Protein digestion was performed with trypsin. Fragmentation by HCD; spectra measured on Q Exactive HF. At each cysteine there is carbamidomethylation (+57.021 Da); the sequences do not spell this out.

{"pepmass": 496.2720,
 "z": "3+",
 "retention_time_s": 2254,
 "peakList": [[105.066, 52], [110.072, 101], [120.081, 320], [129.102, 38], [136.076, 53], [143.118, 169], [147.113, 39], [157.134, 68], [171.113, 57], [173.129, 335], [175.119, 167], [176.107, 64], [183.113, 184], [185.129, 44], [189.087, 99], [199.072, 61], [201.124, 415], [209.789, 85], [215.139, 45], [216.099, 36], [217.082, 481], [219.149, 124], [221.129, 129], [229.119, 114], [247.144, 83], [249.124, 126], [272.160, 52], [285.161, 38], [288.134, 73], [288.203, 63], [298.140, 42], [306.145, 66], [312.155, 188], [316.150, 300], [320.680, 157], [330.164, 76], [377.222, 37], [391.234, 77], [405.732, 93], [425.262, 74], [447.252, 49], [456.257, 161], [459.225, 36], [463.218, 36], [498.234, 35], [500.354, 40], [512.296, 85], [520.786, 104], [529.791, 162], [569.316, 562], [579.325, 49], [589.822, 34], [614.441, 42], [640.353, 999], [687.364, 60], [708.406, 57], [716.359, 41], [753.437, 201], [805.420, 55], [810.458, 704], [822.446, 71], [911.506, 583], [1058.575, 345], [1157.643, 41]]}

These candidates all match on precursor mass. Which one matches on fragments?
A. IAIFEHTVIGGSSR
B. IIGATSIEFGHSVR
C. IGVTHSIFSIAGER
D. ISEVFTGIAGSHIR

Answer: D
Matched b and y ions per candidate: 6 for A, 2 for B, 4 for C and 21 for D.

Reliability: 0.99
Assignments:
m/z 640.353: y6
m/z 810.458: y8
m/z 911.506: y9
m/z 569.316: y5
m/z 217.082: int(SE)
m/z 201.124: b2
m/z 1058.575: y10
m/z 173.129: a2
m/z 120.081: imm. F
m/z 316.150: int(SEV)
m/z 753.437: y7
m/z 312.155: b3-H2O
m/z 183.113: b2-H2O
m/z 143.118: int(GI-CO)
m/z 175.119: y1
m/z 529.791: y10 2+
m/z 456.257: y9 2+
m/z 320.680: y6 2+
m/z 221.129: int(FT-CO)
m/z 249.124: int(FT)
m/z 219.149: int(VF-CO)
m/z 229.119: int(EV)
m/z 520.786: y10-H2O 2+
m/z 110.072: imm. H
m/z 189.087: int(SE-CO)
m/z 405.732: y8 2+
m/z 512.296: y4
m/z 247.144: int(VF)
m/z 330.164: b3
m/z 425.262: y3
m/z 288.134: int(FTG-H2O)
m/z 157.134: int(IA-CO)
m/z 306.145: int(FTG)
m/z 288.203: y2
m/z 199.072: int(SE-H2O)
m/z 687.364: y13 2+
m/z 171.113: int(GI)
m/z 272.160: int(TGI)
m/z 579.325: y11 2+
m/z 447.252: y9-H2O 2+
m/z 185.129: int(IA)
m/z 298.140: int(SEV-H2O)
m/z 1157.643: y11
m/z 716.359: b7-H2O
m/z 285.161: y5 2+
m/z 377.222: y7 2+
m/z 216.099: int(AGS)
m/z 463.218: int(SEVF)